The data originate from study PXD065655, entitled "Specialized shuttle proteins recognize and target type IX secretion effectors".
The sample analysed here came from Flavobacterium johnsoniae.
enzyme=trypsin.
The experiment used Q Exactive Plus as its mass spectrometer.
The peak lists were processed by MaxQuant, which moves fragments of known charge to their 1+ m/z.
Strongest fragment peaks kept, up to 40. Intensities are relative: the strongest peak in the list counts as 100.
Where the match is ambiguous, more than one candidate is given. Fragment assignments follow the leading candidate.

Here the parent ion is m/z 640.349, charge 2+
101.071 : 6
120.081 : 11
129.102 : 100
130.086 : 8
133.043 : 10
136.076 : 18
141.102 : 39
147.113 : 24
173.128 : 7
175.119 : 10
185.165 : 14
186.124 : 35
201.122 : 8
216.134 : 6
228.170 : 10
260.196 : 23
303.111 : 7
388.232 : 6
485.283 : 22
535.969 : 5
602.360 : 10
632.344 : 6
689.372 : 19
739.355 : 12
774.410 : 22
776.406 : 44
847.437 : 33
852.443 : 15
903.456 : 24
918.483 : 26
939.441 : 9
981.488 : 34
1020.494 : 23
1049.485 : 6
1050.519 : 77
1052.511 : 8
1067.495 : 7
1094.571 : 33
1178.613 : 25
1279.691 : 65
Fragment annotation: [(147.113, "y1"), (260.196, "y2"), (739.355, "y6"), (852.443, "y7"), (981.488, "y8"), (1094.571, "y9"), (186.124, "b1"), (1020.494, "b8"), (129.102, "y1-H2O"), (130.086, "y1-NH3"), (1279.691, "parent"), (136.076, "immonium Y")]
Assignment: [+57.0215]-KLEINYSDIK (confidence 55%); K[+57.0215]LEINYSDIK (confidence 35%)
The site of the modification is ambiguous.
From protein: DUF4292 domain-containing protein (SAMN05444388_101880, A0A1M5HJ96) | Species: Flavobacterium johnsoniae | Observed mass: 1278.683 Da